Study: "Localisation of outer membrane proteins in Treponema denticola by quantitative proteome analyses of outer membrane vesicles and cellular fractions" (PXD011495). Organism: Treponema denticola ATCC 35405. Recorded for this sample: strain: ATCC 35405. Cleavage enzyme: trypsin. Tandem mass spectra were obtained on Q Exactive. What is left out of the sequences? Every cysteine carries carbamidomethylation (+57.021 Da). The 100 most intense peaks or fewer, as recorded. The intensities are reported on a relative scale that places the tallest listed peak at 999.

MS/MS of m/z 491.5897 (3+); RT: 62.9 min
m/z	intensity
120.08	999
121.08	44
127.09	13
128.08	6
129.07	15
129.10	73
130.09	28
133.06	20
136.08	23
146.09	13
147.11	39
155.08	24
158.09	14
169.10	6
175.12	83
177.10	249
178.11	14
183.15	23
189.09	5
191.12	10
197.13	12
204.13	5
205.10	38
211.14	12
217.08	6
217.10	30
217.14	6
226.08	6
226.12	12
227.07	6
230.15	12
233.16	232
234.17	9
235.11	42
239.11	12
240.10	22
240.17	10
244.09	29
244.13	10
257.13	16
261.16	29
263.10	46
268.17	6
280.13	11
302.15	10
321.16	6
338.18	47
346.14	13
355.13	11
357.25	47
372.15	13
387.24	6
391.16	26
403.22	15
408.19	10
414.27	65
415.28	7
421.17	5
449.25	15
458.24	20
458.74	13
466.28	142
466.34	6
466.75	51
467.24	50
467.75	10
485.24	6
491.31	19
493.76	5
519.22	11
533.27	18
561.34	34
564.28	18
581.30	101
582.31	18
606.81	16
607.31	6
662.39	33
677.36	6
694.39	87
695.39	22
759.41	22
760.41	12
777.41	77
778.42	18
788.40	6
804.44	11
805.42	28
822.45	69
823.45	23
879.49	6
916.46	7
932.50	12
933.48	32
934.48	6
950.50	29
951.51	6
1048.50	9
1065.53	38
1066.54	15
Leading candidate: FIFDQQIDKYR
Chance of being right: 0.99
PTMs: none; Elemental formula: C69H101N17O19; Monoisotopic mass: 1471.7460 Da; Backbone bonds with an ion: 9 of 10; Taxon: Treponema denticola; Precursor neutral mass: 1471.747 Da; Stretches of unproven order: F1-I2
Marked peaks:
| m/z | ion |
|---|---|
| 120.08 | imm. F |
| 121.08 | imm. F isotope |
| 136.08 | imm. Y |
| 158.09 | y1-NH3 |
| 175.12 | y1 |
| 233.16 | a2 |
| 234.17 | a2 isotope |
| 235.11 | internal FD-CO |
| 244.09 | internal DQ |
| 244.13 | internal DK |
| 257.13 | internal QQ |
| 261.16 | b2 |
| 263.10 | internal FD |
| 321.16 | y2-NH3 |
| 338.18 | y2 |
| 372.15 | internal DQQ |
| 391.16 | internal FDQ |
| 403.22 | y6-NH3 2+ |
| 449.25 | y3-NH3 |
| 466.28 | y3 |
| 466.75 | y7-H2O 2+ |
| 519.22 | internal FDQQ |
| 533.27 | y8 2+ |
| 564.28 | y4-NH3 |
| 581.30 | y4 |
| 582.31 | y4 isotope |
| 606.81 | y9 2+ |
| 607.31 | y9 2+ isotope |
| 677.36 | y5-NH3 |
| 694.39 | y5 |
| 695.39 | y5 isotope |
| 804.44 | y6-H2O |
| 805.42 | y6-NH3 |
| 822.45 | y6 |
| 823.45 | y6 isotope |
| 932.50 | y7-H2O |
| 933.48 | y7-NH3 |
| 934.48 | y7-NH3 isotope |
| 950.50 | y7 |
| 951.51 | y7 isotope |
| 1048.50 | y8-NH3 |
| 1065.53 | y8 |
| 1066.54 | y8 isotope |